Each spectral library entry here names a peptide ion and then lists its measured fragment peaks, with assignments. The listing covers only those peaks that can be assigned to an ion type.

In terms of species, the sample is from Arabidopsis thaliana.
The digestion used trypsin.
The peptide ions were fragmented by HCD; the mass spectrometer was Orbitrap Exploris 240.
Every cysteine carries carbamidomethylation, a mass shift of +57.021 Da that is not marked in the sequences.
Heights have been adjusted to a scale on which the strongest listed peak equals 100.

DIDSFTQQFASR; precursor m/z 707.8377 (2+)
120.0812	26	Imm-F
175.1196	11	y1
201.1241	100	a2
203.0664	5	internal-DS
229.1195	23	b2
262.1495	11	y2
333.1895	9	y3
344.1461	11	b3
413.1670	6	b4-H2O
480.2570	11	y4
608.3167	12	y5
736.3771	16	y6
837.4257	36	y7
984.4916	15	y8
1071.5248	16	y9
1168.5449	4	y10-H2O
1186.5582	26	y10
Certainty: very high, 99%